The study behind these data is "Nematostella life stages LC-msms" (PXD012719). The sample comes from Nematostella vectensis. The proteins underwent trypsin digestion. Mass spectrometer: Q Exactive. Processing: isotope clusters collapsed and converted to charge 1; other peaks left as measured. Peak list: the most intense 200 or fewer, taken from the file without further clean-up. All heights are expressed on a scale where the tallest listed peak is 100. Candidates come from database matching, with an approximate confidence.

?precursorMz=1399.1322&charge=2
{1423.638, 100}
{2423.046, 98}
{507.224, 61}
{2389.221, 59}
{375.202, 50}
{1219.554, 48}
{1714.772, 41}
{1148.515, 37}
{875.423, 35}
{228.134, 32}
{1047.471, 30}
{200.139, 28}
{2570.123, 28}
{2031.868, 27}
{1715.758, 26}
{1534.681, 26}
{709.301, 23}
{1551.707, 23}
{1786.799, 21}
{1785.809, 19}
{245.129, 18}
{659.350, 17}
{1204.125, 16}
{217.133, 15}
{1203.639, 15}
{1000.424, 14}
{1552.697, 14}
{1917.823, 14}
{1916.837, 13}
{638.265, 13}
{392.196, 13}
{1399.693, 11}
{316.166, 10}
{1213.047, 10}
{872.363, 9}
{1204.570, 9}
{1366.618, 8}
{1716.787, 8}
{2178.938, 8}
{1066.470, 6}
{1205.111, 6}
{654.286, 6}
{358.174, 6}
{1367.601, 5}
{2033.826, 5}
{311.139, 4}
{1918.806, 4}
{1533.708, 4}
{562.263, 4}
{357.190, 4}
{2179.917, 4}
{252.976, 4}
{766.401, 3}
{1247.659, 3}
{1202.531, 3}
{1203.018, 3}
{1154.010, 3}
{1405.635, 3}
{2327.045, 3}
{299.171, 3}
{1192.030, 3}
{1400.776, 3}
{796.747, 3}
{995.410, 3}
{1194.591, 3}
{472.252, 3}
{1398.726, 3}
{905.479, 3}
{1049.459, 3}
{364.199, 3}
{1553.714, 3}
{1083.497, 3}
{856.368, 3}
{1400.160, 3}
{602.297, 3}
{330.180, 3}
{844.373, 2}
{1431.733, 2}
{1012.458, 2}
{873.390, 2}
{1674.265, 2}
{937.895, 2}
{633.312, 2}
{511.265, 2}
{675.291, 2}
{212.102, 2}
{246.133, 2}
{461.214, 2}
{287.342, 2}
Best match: NLFPFFDMAYQGFATGDTDRDAQAV (99%)
Modified residues: none; Calculated monoisotopic mass: 2796.2490 Da; Precursor error: +0.3 ppm; Bond coverage: 16 of 24; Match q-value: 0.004; Protein match: Aspartate aminotransferase (NEMVEDRAFT_v1g86861, A7RMR5); Protein's organism: Nematostella vectensis; Observed mass: 2796.250 Da; Specificity: one end was not made by the enzyme; Order taken from the database: N1-L2, G16-D17, T18-D19, R20-V25
Labelled peaks:
| m/z | ion |
|---|---|
| 200.139 | a2 |
| 217.133 | internal FP-CO |
| 228.134 | b2 |
| 245.129 | internal FP |
| 246.133 | internal FP iso1 |
| 299.171 | y3-H2O |
| 357.190 | b3-H2O |
| 358.174 | b3-NH3 |
| 375.202 | b3 |
| 392.196 | internal FPF |
| 472.252 | b4 |
| 507.224 | internal PFFD |
| 602.297 | b5-NH3 |
| 638.265 | internal PFFDM |
| 659.350 | y6 |
| 675.291 | y13-NH3^2 |
| 709.301 | internal PFFDMA |
| 766.401 | b6 |
| 875.423 | y8 |
| 1012.458 | b8 |
| 1047.471 | y10 |
| 1066.470 | b9-NH3 |
| 1083.497 | b9 |
| 1148.515 | y11 |
| 1202.531 | y12-NH3 |
| 1219.554 | y12 |
| 1366.618 | y13 |
| 1405.635 | y14-H2O |
| 1423.638 | y14 |
| 1533.708 | y15-H2O |
| 1534.681 | y15-NH3 |
| 1551.707 | y15 |
| 1552.697 | y15 iso1 |
| 1714.772 | y16 |
| 1785.809 | y17 |
| 1786.799 | y17 iso1 |
| 1916.837 | y18 |
| 2031.868 | y19 |
| 2178.938 | y20 |
| 2423.046 | y22 |
| 2570.123 | y23 |